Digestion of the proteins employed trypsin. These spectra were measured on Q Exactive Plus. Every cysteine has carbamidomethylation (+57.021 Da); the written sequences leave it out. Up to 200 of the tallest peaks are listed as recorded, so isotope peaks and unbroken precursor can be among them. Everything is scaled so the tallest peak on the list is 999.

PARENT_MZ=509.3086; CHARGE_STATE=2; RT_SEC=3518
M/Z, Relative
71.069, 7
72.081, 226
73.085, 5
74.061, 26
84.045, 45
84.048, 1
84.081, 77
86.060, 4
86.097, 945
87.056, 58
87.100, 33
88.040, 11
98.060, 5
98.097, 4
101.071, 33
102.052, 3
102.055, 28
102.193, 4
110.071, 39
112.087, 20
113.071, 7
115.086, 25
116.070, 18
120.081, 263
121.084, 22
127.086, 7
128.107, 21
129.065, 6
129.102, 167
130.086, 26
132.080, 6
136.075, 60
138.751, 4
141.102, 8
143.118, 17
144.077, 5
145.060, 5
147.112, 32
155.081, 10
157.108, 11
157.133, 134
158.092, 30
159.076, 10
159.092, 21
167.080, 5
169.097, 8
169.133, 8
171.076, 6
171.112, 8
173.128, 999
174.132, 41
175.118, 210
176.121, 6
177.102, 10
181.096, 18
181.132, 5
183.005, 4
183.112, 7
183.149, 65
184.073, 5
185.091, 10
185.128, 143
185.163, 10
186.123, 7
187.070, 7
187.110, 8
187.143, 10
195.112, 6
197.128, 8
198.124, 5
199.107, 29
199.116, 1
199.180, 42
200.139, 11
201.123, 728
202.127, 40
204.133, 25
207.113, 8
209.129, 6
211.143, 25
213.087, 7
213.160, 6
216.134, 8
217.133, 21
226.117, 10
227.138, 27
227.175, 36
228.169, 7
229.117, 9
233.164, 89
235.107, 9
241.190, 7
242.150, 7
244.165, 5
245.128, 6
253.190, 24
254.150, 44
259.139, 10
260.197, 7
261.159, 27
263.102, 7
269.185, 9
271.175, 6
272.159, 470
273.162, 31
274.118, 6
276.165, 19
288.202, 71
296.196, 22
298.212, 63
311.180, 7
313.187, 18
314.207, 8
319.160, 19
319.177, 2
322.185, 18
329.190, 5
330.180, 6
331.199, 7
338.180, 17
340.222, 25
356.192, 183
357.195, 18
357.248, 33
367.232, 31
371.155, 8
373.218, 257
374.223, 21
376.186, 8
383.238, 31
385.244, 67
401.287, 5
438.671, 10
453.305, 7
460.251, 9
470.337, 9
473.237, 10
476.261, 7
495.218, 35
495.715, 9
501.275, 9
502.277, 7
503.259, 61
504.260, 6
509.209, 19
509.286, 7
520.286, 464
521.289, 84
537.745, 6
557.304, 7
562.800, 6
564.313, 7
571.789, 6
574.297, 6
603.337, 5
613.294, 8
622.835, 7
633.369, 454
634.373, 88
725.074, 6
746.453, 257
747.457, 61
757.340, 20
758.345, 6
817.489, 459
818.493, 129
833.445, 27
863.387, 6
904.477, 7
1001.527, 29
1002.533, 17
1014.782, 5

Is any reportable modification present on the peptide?
No, nothing to report.

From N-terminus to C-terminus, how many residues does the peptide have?
9 residues.

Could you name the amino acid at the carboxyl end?
The residue is arginine (R).

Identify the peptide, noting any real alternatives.
- SLALLFPTR | 99%

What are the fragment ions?
y1 (175.118); y2 (276.165); y3 (373.218); y4 (520.286); y5 (633.369); y6 (746.453); y7 (817.489); b2 (201.123); b3 (272.159); b4 (385.244); y1-H2O (157.108); y1-NH3 (158.092); y2-NH3 (259.139); y3-NH3 (356.192); y4-H2O (502.277); y4-NH3 (503.259); b2-H2O (183.112); b3-H2O (254.150); b4-H2O (367.232); a2 (173.128); a3 (244.165); a4 (357.248); internal LA-CO (157.133); internal PT-CO (171.112); internal PT-H2O (181.096); internal LA (185.128); internal PT (199.107); internal LL-CO (199.180); internal FP-CO (217.133); internal LL (227.175); internal LF-CO (233.164); internal FP (245.128); internal LF (261.159); internal LAL (298.212); imm. T (74.061); imm. L/I (86.097); imm. R-NH3 (112.087); imm. F (120.081); imm. L/I+i (87.100); imm. F+i (121.084); a2+i (174.132); y1+i (176.121); b2+i (202.127); b3+i (273.162); y3-NH3+i (357.195); y3+i (374.223); y4-NH3+i (504.260); y4+i (521.289); y5+i (634.373); y6+i (747.457); y7+i (818.493)

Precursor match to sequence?
Theory gives m/z 509.3082; the error is then +0.8 ppm.